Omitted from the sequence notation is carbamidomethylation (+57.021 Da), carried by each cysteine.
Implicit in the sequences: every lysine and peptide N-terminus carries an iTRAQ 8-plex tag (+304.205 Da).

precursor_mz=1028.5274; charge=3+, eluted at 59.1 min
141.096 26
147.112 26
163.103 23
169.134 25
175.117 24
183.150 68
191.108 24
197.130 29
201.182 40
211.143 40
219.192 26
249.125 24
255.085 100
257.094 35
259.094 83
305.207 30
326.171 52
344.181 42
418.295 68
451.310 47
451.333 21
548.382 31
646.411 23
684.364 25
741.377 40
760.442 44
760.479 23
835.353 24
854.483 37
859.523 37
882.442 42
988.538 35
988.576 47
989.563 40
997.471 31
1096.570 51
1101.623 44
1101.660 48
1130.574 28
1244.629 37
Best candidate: FTMGLFENPLADFSLVDQLGSQGHR
ID confidence: probable
Formula: C131[13C]7H211N36[15N]O41S | Share of listed intensity explained: 19% | Bond coverage: 8 of 24 | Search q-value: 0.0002 | Neutral mass: 3082.560 Da | Order not shown by the fragments: F1-M3, F6-E7, P9-V16, Q18-H24
Explained peaks: y1 +R at 175.117 | y8 at 882.442 | y9 +D at 997.471 | b3 +FTM at 684.364 | b4 +G at 741.377 | b5 +L at 854.483 | b7 +FE at 1130.574 | b8 +N at 1244.629 | intact tag at 305.207

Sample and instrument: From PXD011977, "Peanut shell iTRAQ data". Source species: Arachis hypogaea. The sample: run type: fraction series; material: shell; extract: high-pH reversed-phase peptide fraction; itraq channels: mixed treatment conditions. The protease here was trypsin. Data were collected on TripleTOF 5600.